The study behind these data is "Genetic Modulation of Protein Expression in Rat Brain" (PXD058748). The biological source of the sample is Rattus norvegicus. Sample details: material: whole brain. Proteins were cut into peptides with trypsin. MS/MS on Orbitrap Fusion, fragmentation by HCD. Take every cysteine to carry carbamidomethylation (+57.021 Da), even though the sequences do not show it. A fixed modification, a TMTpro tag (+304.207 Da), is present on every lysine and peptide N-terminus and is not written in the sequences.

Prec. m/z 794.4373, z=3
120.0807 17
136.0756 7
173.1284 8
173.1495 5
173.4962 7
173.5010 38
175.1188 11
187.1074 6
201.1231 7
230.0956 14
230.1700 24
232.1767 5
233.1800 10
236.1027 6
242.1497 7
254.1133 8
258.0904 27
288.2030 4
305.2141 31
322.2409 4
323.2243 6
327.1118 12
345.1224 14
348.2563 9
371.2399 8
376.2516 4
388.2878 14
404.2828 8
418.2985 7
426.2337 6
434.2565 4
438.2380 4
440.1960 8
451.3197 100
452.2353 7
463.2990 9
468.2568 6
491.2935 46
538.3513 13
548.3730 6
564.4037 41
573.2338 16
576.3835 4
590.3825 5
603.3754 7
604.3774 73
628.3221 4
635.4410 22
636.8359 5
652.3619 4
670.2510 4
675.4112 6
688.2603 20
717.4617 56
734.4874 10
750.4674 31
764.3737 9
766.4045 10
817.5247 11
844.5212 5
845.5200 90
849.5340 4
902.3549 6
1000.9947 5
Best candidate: WILQPCSLDDVDALK
How sure: 99%
Molecular formula: C95[13C]14H175N21[15N]4O31S
Monoisotopic mass: 2380.2958 Da
Precursor mass error: -2.4 ppm
Share of listed intensity explained: 65%
Cleavages seen: 9 of 14
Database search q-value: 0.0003
Precursor neutral mass: 2380.290 Da
What each peak is: y1 (451.3197), y2 (564.4037), y3 (635.4410), y4 (750.4674), y5 (849.5340), b1 (491.2935), b2 (604.3774), b3 (717.4617), b4 (845.5200), a1 (463.2990), a2 (576.3835), a4 (817.5247), int(SL-CO) (173.1284), int(SL) (201.1231), int(PC-CO) (230.0956), int(LQ) (242.1497), int(PC) (258.0904), int(PCS-H2O) (327.1118), int(PCS) (345.1224), int(PCSLD) (573.2338), int(PCSLDD) (688.2603), whole tag (305.2141)